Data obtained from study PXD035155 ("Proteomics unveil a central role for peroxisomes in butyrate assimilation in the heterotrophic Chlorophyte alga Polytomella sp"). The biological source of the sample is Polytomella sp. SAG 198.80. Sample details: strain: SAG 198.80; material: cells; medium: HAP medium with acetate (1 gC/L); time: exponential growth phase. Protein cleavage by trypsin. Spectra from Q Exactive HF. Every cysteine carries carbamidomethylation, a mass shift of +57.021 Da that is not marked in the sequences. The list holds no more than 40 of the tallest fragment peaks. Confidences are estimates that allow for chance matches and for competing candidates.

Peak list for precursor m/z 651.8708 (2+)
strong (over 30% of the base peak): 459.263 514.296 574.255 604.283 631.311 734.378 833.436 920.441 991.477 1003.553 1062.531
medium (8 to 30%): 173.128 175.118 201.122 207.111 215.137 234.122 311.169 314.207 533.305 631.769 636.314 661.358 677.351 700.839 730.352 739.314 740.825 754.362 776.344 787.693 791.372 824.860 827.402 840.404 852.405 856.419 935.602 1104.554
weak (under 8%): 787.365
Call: VTVGLVGYPNVGK
Estimated confidence: almost certain
Alternative assignments: nothing close
Mods: none | Theoretical neutral mass: 1301.7343 Da | Explained intensity: 30% | Bonds covered: 6 of 12 | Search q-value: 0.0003 | From protein: G domain-containing protein (PPAR00522_LOCUS21345, A0A7S0YSZ5) | Residues: 483-495 | Residues the ladder does not order: V1-T2, G4-L5, P9-K13
Interpreted peaks: a2 at 173.128, b2 at 201.122, int. PNV at 311.169, y5 at 514.296, y6 at 677.351, y7 at 734.378, y8 at 833.436, y10 at 1003.553
Apparently also in the isolation window: SLLASGDQWVTK (2+), giving b3 at 314.207, y4 at 533.305, y5 at 661.358, y8 at 920.441, y9 at 991.477, y10 at 1104.554